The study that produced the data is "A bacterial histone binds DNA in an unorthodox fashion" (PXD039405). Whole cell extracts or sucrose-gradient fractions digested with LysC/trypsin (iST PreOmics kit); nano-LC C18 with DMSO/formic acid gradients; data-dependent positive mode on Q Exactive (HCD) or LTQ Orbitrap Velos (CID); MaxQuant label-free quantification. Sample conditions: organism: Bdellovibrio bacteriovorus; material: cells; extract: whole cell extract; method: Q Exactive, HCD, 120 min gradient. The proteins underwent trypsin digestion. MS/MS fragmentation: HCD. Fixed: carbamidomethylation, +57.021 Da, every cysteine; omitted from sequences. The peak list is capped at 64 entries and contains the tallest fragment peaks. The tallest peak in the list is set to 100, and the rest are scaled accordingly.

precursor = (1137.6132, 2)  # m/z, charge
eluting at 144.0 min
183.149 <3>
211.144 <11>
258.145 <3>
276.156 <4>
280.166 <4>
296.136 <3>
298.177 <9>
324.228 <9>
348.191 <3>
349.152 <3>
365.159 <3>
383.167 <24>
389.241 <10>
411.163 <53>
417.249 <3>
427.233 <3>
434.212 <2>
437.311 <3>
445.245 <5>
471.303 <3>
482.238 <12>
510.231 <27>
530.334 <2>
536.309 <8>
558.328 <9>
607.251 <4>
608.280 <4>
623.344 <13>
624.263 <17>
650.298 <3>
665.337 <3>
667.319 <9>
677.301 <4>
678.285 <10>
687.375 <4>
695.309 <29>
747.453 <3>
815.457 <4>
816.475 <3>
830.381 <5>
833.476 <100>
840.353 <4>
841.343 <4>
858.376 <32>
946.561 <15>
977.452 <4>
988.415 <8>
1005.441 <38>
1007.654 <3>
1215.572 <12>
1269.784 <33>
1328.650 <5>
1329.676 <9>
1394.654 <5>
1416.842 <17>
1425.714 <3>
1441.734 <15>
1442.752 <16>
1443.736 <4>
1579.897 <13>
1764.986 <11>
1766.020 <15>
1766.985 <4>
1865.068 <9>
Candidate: DTGHVNAYFPLLIPLSFLEK
Match confidence: secure, 99%
Modifications: none | Formula: C109H164N24O29 | Precursor mass error: +1.0 ppm | From protein: Proline--tRNA ligase (proS, Q6MIW2) | Protein's organism: Bdellovibrio bacteriovorus | Measured neutral mass: 2273.212 Da
Peak identities:
183.149	internal PL-CO
211.144	internal PL
258.145	y_2-H2O
276.156	y_2
280.166	internal PLS-H2O
296.136	internal TGH
298.177	internal PLS
324.228	internal PLL
348.191	internal LSF
349.152	internal NAY
383.167	a_4
389.241	y_3
411.163	b_4
437.311	internal PLLI
445.245	internal PLSF
482.238	a_5
510.231	b_5
536.309	y_4
558.328	internal PLSFL
607.251	b_6-NH3
623.344	y_5
624.263	b_6
667.319	a_7
677.301	b_7-H2O
678.285	b_7-NH3
687.375	internal PLSFLE
695.309	b_7
815.457	y_7-H2O
830.381	a_8
833.476	y_7
840.353	b_8-H2O
841.343	b_8-NH3
858.376	b_8
946.561	y_8
977.452	a_9
988.415	b_9-NH3
1005.441	b_9
1215.572	b_11
1269.784	y_11
1328.650	b_12
1416.842	y_12
1441.734	b_13
1579.897	y_13
1764.986	y_15